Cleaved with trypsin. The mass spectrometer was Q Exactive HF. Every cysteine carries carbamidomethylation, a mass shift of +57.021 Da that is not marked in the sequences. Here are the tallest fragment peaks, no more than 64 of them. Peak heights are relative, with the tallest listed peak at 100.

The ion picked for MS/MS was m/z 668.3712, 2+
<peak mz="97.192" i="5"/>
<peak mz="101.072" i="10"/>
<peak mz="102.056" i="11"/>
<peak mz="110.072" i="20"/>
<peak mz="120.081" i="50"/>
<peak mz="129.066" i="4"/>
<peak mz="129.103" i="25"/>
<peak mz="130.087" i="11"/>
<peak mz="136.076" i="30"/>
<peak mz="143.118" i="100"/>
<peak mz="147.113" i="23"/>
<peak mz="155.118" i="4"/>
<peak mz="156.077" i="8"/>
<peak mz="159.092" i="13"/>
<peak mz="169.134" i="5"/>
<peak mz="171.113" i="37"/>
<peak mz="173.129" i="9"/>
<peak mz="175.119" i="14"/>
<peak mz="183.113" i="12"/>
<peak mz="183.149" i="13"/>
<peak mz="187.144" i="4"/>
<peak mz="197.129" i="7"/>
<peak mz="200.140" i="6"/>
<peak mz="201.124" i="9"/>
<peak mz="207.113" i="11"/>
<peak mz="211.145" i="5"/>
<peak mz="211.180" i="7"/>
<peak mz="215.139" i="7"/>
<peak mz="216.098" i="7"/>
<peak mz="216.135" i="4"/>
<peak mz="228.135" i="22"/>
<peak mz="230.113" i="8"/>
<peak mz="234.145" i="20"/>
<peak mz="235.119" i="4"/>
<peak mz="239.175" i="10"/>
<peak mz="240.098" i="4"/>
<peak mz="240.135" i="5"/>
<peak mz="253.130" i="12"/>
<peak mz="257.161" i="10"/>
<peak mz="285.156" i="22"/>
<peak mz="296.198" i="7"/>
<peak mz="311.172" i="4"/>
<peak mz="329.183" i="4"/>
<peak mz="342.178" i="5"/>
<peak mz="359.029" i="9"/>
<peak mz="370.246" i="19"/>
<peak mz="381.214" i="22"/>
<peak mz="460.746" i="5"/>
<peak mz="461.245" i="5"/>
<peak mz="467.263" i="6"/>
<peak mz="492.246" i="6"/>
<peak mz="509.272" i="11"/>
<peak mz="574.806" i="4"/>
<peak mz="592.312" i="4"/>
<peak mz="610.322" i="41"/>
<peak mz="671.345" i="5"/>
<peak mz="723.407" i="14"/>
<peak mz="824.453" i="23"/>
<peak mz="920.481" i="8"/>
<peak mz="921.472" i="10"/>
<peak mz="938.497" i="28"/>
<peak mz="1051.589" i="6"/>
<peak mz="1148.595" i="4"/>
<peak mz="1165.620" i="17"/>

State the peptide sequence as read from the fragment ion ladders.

Precursor neutral mass is 1334.728 Da (m/z 668.3712, charge state 2+).

y fragments, read from the C-terminus, starting with one water and one proton (19.018):
y1 147.113: +128.095 = K
y2 234.145: +87.032 = S
y3 381.214: +147.069 = F
y4 509.272: +128.058 = Q
y5 610.322: +101.050 = T
y6 723.407: +113.085 = L/I
y7 824.453: +101.046 = T
y8 938.497: +114.044 = N
y9 1051.589: +113.092 = L/I
y ion 1165.620: +114.031 = tentatively N, or G + G
MH+ exceeds the last y ion by 170.12, corresponding to a gap consistent with A + V, or G + L/I

From a start of one proton (1.007), the b ions read from the N-terminal end:
b2 171.113: +170.106 = a gap consistent with A + V, or G + L/I
b3 228.135: +57.022 = G
b4 285.156: +57.021 = G

Sequence with mass gaps: (170.106 Da)GGLNTLTQFSK. L stands for leucine or isoleucine, which have the same mass.

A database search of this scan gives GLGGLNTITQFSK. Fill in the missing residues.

170.106: GL, 170.106 by calculation
The whole peptide comes to 1334.719 Da, against 1334.728 measured.

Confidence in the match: secure, 99%
Interpreted peaks: imm. Q = 101.072 | imm. F = 120.081 | y1-H2O = 129.103 | y1-NH3 = 130.087 | a2 = 143.118 | y1 = 147.113 | b2 = 171.113 | internal TI-CO = 187.144 | internal TI-H2O = 197.129 | a3 = 200.140 | internal TI = 215.139 | internal NT = 216.098 | y2-H2O = 216.135 | b3 = 228.135 | internal TQ = 230.113 | y2 = 234.145 | a4 = 257.161 | b4 = 285.156 | internal LNT-H2O = 311.172 | internal LNT = 329.183 | internal GGLN = 342.178 | y3 = 381.214 | y8-H2O++ = 460.746 | y8-H2O++ isotope = 461.245 | y4-NH3 = 492.246 | y4 = 509.272 | y11-NH3++ = 574.806 | y5-H2O = 592.312 | y5 = 610.322 | y6 = 723.407 | y7 = 824.453 | y8-H2O = 920.481 | y8-NH3 = 921.472 | y8 = 938.497 | y9 = 1051.589 | y11-NH3 = 1148.595 | y11 = 1165.620